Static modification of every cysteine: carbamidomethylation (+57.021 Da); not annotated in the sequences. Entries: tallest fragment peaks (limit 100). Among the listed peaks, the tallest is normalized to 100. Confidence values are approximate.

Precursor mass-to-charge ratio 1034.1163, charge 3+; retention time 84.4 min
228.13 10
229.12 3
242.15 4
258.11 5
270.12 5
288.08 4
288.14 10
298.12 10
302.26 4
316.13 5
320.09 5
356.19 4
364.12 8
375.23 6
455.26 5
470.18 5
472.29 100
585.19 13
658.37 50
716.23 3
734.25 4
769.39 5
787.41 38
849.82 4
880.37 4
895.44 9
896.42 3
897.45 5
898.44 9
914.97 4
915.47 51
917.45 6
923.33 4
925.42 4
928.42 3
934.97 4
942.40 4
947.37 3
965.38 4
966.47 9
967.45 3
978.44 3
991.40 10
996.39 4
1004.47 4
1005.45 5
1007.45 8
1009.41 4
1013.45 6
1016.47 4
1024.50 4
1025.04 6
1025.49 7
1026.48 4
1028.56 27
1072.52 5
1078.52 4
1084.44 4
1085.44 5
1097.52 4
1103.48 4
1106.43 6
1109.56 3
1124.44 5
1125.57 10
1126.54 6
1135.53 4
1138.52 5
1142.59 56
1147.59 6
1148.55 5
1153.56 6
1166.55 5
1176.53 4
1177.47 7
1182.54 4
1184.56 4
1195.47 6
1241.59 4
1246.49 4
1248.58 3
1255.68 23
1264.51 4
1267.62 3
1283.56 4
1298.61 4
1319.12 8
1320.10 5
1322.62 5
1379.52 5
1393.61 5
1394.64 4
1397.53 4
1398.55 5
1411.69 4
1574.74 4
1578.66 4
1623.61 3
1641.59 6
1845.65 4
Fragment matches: 228.13: y4-NH3++ | 242.15: int LQ | 258.11: int QE | 288.08: int GDD | 288.14: a2+ | 298.12: b2-H2O+ | 316.13: b2+ | 320.09: int DGM[+15.9949] | 356.19: int NLQ | 375.23: y3+ | 455.26: y4-NH3+ | 472.29: y4+ | 585.19: b5-H2O+ | 658.37: y5+ | 716.23: b6-H2O+ | 734.25: b6+ | 769.39: y6-H2O+ | 787.41: y6+ | 849.82: b15++ | 897.45: y7-H2O+ | 898.44: y7-NH3+ | 915.47: y7+ | 923.33: b16++ | 991.40: b8-H2O+ | 1009.41: b8+ | 1028.56: y8+ | 1084.44: b19-H2O++ | 1106.43: b9-H2O+ | 1124.44: b9+ | 1125.57: y9-NH3+ | 1142.59: y9+ | 1177.47: b10-H2O+ | 1195.47: b10+ | 1255.68: y10+ | 1264.51: b11-H2O+ | 1379.52: b12-H2O+ | 1397.53: b12+ | 1574.74: y13+ | 1623.61: b14-H2O+ | 1641.59: b14+ | 1845.65: b16+
Suggested sequence: EWGDDMKFDASDEDGM[+15.9949]INLQEWPTVR, 99%
Modifications: oxidation on M16; Elemental formula: C133H194N34O48S2; Intensity explained: 66%; From protein: Alkaline phosphatase (Esi_0016_0048, D7FLI4); Protein positions: 246-271; Species: Ectocarpus siliculosus; Precursor neutral mass: 3099.327 Da

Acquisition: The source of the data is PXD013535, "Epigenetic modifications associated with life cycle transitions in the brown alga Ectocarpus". The specimen is from Ectocarpus siliculosus. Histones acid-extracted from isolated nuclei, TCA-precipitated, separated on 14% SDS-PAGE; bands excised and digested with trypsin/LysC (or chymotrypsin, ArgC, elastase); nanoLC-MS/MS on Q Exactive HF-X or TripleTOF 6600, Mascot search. Conditions of this sample: strain: Ec32; material: histones from isolated nuclei; extract: acid-extracted histones, SDS-PAGE gel band, protease digest. Digestion of the proteins employed trypsin. Precursors were fragmented using HCD; instrument: Q Exactive HF-X.